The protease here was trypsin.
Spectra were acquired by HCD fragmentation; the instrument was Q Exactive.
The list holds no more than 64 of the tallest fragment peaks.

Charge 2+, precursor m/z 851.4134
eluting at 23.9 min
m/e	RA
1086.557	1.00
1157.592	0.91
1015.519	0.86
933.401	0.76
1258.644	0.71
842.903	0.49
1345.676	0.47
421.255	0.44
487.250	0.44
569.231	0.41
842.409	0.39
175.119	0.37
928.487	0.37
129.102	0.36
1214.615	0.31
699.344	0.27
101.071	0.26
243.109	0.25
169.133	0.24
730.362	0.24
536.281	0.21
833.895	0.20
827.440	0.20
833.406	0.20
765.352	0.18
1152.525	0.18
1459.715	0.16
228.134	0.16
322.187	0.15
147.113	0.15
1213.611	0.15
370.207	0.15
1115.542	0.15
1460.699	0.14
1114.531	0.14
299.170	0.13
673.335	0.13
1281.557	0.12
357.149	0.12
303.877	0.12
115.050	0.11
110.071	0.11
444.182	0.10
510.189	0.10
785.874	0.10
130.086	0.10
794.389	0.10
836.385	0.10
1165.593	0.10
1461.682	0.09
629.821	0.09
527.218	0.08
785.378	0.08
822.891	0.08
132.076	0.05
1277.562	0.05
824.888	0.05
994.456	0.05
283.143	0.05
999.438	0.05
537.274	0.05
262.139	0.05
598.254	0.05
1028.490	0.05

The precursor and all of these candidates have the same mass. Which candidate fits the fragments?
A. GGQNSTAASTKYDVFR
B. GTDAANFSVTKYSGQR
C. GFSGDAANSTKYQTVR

Answer: A
How many b and y ions does each candidate match? 22 for A, 2 for B and 2 for C.

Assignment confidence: near certain
Fragment annotation: 175.119 y1 | 322.187 y2 | 421.255 y3 | 536.281 y4 | 699.344 y5 | 827.440 y6 | 928.487 y7 | 1015.519 y8 | 1086.557 y9 | 1157.592 y10 | 1258.644 y11 | 629.821 y11^2 | 1345.676 y12 | 673.335 y12^2 | 1459.715 y13 | 730.362 y13^2 | 794.389 y14^2 | 115.050 b2 | 243.109 b3 | 357.149 b4 | 444.182 b5 | 1281.557 b13 | 785.378 y14-H2O^2 | 785.874 y14-NH3^2 | 527.218 b6-H2O | 598.254 b7-H2O | 842.409 precursor-H2O^2 | 842.903 precursor-NH3^2 | 101.071 Imm-Q